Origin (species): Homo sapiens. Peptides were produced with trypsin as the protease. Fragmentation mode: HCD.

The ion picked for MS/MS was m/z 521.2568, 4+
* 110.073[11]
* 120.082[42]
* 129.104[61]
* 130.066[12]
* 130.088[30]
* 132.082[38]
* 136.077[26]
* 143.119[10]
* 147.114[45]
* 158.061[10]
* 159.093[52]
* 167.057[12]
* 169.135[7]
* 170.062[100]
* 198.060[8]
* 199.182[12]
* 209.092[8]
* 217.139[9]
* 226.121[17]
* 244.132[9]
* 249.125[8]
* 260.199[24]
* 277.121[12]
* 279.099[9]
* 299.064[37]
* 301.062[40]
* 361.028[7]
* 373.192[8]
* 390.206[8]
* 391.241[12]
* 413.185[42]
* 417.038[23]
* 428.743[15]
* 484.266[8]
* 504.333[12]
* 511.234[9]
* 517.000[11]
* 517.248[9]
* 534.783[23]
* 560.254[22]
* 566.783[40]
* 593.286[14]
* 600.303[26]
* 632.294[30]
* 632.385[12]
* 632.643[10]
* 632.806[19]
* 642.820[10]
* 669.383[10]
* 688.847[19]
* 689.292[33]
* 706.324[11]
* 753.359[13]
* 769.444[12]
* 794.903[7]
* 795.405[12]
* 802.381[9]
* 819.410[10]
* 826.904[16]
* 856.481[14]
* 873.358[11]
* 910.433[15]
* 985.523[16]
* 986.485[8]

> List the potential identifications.
WDKFELMM(+15.99)ESHQLMIK (0.95)

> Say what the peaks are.
110.07 → imm. H
120.08 → imm. F
129.10 → y1-H2O
130.09 → y1-NH3
147.11 → y1
159.09 → imm. W
244.13 → DK internal
249.13 → FE-CO internal
260.20 → y2
277.12 → FE internal
373.19 → QLM internal
390.21 → FEL internal
391.24 → y3
413.19 → b3-NH3
428.74 → y7(2+)
517.00 → p-NH3(4+)
517.25 → p-NH3(4+) M+1
534.78 → y9-CH4SO(2+)
560.25 → b4-NH3
566.78 → y9(2+)
632.39 → y5
632.64 → y15(3+)
688.85 → y11(2+)
706.32 → b5
769.44 → y6
794.90 → y13-CH4SO(2+)
795.41 → y13-CH4SO(2+) M+1
802.38 → b6-NH3
819.41 → b6
826.90 → y13(2+)
856.48 → y7
985.52 → y8